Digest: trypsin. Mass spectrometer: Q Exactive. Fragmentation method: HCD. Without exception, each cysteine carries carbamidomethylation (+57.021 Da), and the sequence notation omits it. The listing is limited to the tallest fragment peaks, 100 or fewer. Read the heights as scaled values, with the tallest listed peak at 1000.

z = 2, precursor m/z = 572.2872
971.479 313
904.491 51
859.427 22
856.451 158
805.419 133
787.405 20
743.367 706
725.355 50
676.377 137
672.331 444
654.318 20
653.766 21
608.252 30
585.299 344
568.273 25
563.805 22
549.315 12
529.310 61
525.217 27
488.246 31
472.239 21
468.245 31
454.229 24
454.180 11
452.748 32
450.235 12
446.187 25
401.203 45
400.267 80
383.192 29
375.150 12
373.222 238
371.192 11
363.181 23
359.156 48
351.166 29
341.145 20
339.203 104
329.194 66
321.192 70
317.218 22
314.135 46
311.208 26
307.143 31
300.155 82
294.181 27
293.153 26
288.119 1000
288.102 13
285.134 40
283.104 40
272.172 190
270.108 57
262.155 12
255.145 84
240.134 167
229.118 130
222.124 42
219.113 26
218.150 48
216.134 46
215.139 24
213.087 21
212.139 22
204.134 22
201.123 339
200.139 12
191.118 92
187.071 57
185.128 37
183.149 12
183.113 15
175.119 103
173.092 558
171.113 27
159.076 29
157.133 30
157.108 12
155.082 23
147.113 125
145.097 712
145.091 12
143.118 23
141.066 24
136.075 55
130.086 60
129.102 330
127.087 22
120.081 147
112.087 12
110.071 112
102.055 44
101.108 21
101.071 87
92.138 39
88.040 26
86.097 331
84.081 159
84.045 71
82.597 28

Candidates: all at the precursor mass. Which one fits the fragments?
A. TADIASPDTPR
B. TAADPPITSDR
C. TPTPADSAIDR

Choice A, TADIASPDTPR. Count of matched b and y ions: 14 for A, 4 for B and 3 for C.

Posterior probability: 0.99
Ion assignments:
86.097 → Imm-L/I
88.040 → Imm-D
112.087 → Imm-R-NH3
141.066 → internal AS-H2O
145.097 → a2
155.082 → b2-H2O
157.108 → y1-H2O
157.133 → internal IA-CO
159.076 → internal AS
173.092 → b2
175.119 → y1
185.128 → internal IA
187.071 → internal AD
201.123 → internal DI-CO
213.087 → internal PD
229.118 → internal DI
255.145 → y2-NH3
270.108 → b3-H2O
272.172 → y2
288.119 → b3
293.153 → y5(2+)
300.155 → internal ADI
314.135 → internal PDT
363.181 → y7-H2O(2+)
371.192 → internal ADIA
373.222 → y3
383.192 → b4-H2O
401.203 → b4
454.229 → b5-H2O
472.239 → b5
488.246 → y4
568.273 → y5-NH3
585.299 → y5
654.318 → y6-H2O
672.331 → y6
725.355 → y7-H2O
743.367 → y7
856.451 → y8
971.479 → y9